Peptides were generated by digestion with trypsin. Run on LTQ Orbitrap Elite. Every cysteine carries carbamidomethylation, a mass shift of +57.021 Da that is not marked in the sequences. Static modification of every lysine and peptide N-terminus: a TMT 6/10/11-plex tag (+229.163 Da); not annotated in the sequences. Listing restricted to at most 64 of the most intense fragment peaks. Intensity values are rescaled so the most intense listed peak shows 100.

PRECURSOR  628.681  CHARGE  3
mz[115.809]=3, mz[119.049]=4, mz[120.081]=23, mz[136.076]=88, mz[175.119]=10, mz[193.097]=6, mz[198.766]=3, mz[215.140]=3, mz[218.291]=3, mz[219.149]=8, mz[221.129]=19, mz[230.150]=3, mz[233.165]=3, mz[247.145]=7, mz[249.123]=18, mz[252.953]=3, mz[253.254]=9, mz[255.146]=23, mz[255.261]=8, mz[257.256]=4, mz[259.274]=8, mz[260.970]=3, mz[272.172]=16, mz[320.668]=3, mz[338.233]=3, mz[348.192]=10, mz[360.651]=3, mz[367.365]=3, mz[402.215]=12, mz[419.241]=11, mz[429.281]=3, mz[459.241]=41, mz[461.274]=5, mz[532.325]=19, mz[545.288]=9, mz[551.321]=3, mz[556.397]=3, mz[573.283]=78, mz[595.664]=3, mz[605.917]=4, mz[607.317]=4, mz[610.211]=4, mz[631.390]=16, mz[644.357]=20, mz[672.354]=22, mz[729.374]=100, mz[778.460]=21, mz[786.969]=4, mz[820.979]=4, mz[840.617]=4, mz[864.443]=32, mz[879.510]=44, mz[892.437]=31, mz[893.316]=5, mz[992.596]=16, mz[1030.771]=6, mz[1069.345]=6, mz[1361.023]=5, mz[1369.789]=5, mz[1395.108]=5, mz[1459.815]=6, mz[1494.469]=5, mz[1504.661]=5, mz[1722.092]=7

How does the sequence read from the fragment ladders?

At charge 3+, a precursor m/z of 628.681 gives a neutral mass of 1883.021 Da.

y ladder, read from the C-terminal end, beginning with water plus a proton (19.018):
y1 175.119: +156.101 = R
y2 272.172: +97.053 = P
y3 419.241: +147.069 = F
y4 532.325: +113.084 = L/I
y5 631.390: +99.065 = V
y6 778.460: +147.070 = F
y7 879.510: +101.050 = T
y8 992.596: +113.086 = L/I
Whole peptide (MH+) minus the last y ion: 891.43 = an unresolved gap

b series, reading in from the N-terminus, initial value a proton (1.007):
b? 459.241: +458.234 = perhaps D + N, after taking off the terminal +229.16 (order unknown)
b? 573.283: +114.042 = N
b? 672.354: +99.071 = V
b? 729.374: +57.020 = G
b? 892.437: +163.063 = Y

Putting the steps together: [458.234]NVGYLTFVLFPR. This is not a full sequence. Each L may be isoleucine.

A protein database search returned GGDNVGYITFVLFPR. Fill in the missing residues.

The gap of 458.234 is (tmt)-GGD, calculated 458.233.
Peptide mass: 1883.014 Da (calculated).

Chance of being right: 0.99
Peaks accounted for: y1 +R (175.119); y2 +P (272.172); y3 +F (419.241); y4 +L (532.325); y5 +V (631.390); y6 +F (778.460); y7 +T (879.510); y8 +I (992.596); b3 +GGD (459.241); b4 +N (573.283); b5 +V (672.354); b6 +G (729.374); b7 +Y (892.437); y2-NH3 (255.146); y3-NH3 (402.215); a4 (545.288); a5 (644.357); a7 (864.443); int. IT (215.140); int. FV-CO (219.149); int. TF-CO (221.129); int. FV (247.145); int. TF (249.123); int. TFV (348.192); int. ITFV (461.274); imm F (120.081); imm Y (136.076)